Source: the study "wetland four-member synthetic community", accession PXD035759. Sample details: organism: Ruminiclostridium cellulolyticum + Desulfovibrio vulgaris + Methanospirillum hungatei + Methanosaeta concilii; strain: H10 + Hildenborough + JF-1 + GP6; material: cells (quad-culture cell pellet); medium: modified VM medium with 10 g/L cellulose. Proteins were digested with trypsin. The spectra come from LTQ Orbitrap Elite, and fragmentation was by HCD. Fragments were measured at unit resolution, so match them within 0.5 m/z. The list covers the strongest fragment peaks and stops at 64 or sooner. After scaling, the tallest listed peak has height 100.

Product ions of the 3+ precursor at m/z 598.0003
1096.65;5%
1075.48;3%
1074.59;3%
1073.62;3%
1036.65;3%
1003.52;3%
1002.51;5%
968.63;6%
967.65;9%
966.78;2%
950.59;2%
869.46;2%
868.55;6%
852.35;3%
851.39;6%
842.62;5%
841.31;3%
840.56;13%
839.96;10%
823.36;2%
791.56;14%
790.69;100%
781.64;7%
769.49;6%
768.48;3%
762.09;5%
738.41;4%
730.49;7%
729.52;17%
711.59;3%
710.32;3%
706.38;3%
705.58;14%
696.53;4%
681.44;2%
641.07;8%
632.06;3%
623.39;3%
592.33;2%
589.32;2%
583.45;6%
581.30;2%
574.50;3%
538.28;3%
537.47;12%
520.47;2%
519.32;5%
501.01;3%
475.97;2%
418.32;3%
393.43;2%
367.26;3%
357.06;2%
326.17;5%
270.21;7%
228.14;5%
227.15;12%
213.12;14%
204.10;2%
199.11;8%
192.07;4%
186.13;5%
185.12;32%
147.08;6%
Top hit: IVGLEDEGHLPLTGTLK
Confidence: high
Mods: none
Explained intensity: 55%
Bonds covered: 12 of 16
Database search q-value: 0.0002
Source protein: Uncharacterized protein Ccel_3195 (Ccel_3195, B8I0F9)
Species: Ruminiclostridium cellulolyticum
Ions assigned:
147.08  y1
185.12  a2
213.12  b2
270.21  b3
418.32  y4
519.32  y5
520.47  y5 iso1
583.45  y11^2+
641.07  y12^2+
705.58  y13^2+
729.52  y7
730.49  y7 iso1
738.41  b7-H2O
762.09  y14^2+
790.69  y15^2+
839.96  y16^2+
842.62  y8
950.59  b9
1036.65  y10